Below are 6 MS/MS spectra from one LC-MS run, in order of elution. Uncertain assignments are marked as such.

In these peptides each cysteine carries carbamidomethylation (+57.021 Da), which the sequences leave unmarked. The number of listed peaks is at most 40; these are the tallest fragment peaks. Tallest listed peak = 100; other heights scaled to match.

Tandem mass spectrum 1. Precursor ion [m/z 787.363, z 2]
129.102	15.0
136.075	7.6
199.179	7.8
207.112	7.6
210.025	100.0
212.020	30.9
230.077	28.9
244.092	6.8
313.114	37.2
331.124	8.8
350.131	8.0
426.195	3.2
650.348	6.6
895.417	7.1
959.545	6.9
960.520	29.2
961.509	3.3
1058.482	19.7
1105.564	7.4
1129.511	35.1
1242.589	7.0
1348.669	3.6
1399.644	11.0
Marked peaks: y8 = 895.417, y9 +Y = 1058.482, y10 +A = 1129.511, y11 +I = 1242.589, b2 +ND = 230.077, b3 +T = 331.124, y1-H2O = 129.102, b3-H2O = 313.114, b4-H2O = 426.195, internal AYD = 350.131, immonium Y = 136.075
Leading candidate: NDTIAYDSTTGTWK as its M+1 isotope
Probability correct: 90%
Theoretical neutral mass: 1571.7104 Da

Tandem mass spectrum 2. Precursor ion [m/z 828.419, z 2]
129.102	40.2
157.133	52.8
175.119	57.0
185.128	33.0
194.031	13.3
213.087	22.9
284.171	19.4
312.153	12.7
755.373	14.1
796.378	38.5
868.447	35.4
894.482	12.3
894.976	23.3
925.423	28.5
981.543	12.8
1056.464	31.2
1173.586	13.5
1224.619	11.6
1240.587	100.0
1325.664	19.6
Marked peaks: y2 +HK = 284.171, y6 = 755.373, y7 +L = 868.447, y8 +L = 981.543, y10 +DQ = 1224.619, y11 +T = 1325.664, y1-H2O = 129.102, b2-H2O = 213.087, b3-H2O = 312.153
Leading candidate: ETVTDQLLEDQVHK as its M+1 isotope
Probability correct: 90%
Theoretical neutral mass: 1653.8210 Da

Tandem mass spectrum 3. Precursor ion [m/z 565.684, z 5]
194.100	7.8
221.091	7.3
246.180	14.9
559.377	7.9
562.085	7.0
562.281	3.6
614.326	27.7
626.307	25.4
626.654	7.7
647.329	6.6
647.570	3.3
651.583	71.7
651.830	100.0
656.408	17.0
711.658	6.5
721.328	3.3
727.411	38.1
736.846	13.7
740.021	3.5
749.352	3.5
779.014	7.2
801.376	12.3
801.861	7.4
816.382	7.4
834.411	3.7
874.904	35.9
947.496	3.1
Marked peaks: y2 +VK = 246.180, y5 +SLL = 559.377, y13++ = 736.846, y14++ +E = 801.376, y15++ +F = 874.904, y16+++ +K = 626.307, b2 +GY = 221.091, b7 = 721.328, b8 +I = 834.411, b9 +I = 947.496, y6-H2O = 656.408, prec-NH3^5 = 562.085, prec-NH3^5 isotope = 562.281
Leading candidate: GYTGRDAIIKFEGCYHGHSDSLLVK as its M+1 isotope
Probability correct: 85%
Theoretical neutral mass: 2822.3810 Da

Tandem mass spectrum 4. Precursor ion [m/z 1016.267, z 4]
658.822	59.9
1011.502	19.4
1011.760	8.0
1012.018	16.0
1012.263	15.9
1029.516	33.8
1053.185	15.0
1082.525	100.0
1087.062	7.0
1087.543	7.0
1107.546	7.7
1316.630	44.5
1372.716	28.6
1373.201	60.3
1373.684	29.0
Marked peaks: y9 = 1082.525, y11 +PH = 1316.630, y11++ = 658.822, b21++ = 1087.062, b26++ = 1372.716, prec-NH3++++ = 1011.502, prec-NH3++++ isotope = 1011.760, prec-NH3++++ 2nd isotope = 1012.018, prec-NH3++++ 3rd isotope = 1012.263
Leading candidate: KLLEEQYAPSLVVGHHADGGAPVVFEPHPTYDNLFGR as its M+2 isotope
Probability correct: 55%

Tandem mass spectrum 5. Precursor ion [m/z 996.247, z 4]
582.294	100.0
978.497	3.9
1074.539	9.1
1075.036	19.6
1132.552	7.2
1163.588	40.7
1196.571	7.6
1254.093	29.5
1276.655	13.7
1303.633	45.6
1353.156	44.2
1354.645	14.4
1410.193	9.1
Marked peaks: y18++ = 1074.539, y20++ +ED = 1196.571, y21++ +D = 1254.093, y22++ +V = 1303.633, y23++ +V = 1353.156, b10 = 978.497, b12 +NA = 1163.588, b12++ = 582.294, b13 +I = 1276.655, y18++ isotope = 1075.036
Leading candidate: HNLALGGSVENAIVVDEDGVLNEDGLRYEDEFVKHK as its M+1 isotope
Probability correct: 60%

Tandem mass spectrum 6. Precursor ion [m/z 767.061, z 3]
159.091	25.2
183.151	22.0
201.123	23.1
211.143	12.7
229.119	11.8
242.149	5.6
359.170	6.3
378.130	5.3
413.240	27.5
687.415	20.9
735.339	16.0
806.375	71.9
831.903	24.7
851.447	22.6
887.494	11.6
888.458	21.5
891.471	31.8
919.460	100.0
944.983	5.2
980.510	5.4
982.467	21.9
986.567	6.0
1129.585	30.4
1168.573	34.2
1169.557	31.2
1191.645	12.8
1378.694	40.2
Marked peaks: y8 = 851.447, y9 +M = 982.467, y10 +W = 1168.573, y12 +PI = 1378.694, b7 = 735.339, b8 +A = 806.375, b9 +L = 919.460, b11 +PI = 1129.585, b7-H2O++ = 359.170, internal LP = 211.143, immonium W = 159.091
Leading candidate: REYGGTAALPIWMNFMGAALK as its M+2 isotope
Probability correct: 90%
Theoretical neutral mass: 2296.1497 Da

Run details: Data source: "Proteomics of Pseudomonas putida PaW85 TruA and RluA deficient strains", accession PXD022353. Species sampled: Pseudomonas putida KT2440. The proteins had been digested by trypsin. Note that the instrument was LTQ Orbitrap XL.